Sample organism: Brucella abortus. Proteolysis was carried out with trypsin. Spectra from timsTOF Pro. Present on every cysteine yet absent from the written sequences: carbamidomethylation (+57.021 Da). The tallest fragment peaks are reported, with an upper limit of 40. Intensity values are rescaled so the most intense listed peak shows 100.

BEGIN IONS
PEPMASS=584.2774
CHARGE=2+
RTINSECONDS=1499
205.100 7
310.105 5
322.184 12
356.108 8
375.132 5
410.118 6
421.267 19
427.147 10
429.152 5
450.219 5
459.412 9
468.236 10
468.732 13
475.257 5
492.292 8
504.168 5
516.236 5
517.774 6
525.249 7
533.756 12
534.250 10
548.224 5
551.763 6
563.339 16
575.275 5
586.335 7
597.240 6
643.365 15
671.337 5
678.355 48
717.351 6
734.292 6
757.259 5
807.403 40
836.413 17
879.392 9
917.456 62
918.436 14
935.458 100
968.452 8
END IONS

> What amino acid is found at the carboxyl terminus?
Arginine (R)

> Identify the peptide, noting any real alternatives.
TMQEDAAVFR
Estimated confidence: very high, 99%

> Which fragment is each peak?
[(205.100, "a2"), (322.184, "y2"), (468.236, "y8++"), (475.257, "y4-NH3"), (492.292, "y4"), (525.249, "y9-NH3++"), (533.756, "y9++"), (563.339, "y5"), (575.275, "precursor-H2O++"), (678.355, "y6"), (807.403, "y7"), (917.456, "y8-H2O"), (918.436, "y8-NH3"), (935.458, "y8")]

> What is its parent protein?
Succinate dehydrogenase flavoprotein subunit (sdhA, Q57AZ4), residues 480 to 489.